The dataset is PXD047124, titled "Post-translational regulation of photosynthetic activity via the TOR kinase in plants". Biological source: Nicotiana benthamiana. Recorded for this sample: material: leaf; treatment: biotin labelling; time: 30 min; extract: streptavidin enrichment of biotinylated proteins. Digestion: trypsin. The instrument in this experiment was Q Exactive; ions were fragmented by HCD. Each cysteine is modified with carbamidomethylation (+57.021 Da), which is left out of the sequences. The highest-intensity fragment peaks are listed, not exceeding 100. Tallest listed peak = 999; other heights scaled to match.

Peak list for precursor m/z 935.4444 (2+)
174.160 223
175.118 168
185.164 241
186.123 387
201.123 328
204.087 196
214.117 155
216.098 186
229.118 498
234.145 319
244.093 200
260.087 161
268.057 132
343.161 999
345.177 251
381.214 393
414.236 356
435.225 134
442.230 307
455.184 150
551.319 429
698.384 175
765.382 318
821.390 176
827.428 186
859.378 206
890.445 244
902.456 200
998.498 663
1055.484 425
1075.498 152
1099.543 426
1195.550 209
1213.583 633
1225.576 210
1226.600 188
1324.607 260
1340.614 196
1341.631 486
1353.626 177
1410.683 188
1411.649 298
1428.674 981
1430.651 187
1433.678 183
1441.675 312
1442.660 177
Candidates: {"VENVSQNTGNEFGLFSK": "90%"}
PTMs: none | Elemental formula: C81H124N22O29 | Theoretical neutral mass: 1868.8905 Da | Precursor error: -8.7 ppm | Explained intensity: 63% | Bond coverage: 12 of 16 | From protein: Phospate transporter (LOC107828779, Q9ST22) | Neutral mass: 1868.874 Da | Stretches of unproven order: V1-E2, G9-N10, G13-L14, S16-K17
Peaks accounted for:
ion	m/z
int(NV-CO)	186.12
a2+	201.12
int(NV)	214.12
int(SQ)	216.10
b2+	229.12
y2+	234.15
int(EN)	244.09
b3+	343.16
y3+	381.21
a4+	414.24
b4+	442.23
y5+	551.32
y6+	698.38
y15++	821.39
y7+	827.43
y9+	998.50
y10+	1099.54
y11+	1213.58
y12-NH3+	1324.61
y12+	1341.63
y13-NH3+	1411.65
y13+	1428.67